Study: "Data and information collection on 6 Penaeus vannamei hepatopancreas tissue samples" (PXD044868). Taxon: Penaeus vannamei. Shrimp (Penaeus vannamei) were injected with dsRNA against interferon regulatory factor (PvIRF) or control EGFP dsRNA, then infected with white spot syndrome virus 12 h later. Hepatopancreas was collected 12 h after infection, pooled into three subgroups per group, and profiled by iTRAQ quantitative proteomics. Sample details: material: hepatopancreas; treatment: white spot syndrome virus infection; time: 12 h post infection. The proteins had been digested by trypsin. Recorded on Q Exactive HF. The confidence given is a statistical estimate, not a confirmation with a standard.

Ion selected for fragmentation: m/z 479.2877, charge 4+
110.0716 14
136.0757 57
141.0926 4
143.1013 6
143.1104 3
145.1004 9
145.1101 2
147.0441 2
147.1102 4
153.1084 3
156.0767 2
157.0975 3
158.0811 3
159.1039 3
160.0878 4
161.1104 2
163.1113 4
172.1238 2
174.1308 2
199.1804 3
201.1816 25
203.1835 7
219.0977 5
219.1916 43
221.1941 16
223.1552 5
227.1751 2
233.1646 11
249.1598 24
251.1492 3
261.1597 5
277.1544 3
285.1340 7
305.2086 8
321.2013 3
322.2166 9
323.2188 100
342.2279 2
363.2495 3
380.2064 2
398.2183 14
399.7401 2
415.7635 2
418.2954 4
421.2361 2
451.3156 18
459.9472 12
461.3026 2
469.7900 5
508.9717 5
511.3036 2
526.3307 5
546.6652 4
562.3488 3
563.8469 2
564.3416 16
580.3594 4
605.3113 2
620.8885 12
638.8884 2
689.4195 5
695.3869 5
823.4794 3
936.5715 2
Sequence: YIIFHIK(+304.21)DEK(+304.21)
Certainty: very strong
Error: -1.0 ppm | Bonds covered: 8 of 9 | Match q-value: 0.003 | Measured neutral mass: 1913.122 Da
Peak annotations:
| m/z | ion |
|---|---|
| 110.0716 | immonium H |
| 136.0757 | immonium Y |
| 249.1598 | a2 |
| 277.1544 | b2 |
| 398.2183 | internal IFH |
| 451.3156 | y1 |
| 459.9472 | y6³⁺ |
| 508.9717 | y7³⁺ |
| 511.3036 | internal IIFH |
| 546.6652 | y8³⁺ |
| 562.3488 | y2-H2O |
| 564.3416 | y4²⁺ |
| 580.3594 | y2 |
| 620.8885 | y5²⁺ |
| 689.4195 | y6²⁺ |
| 695.3869 | y3 |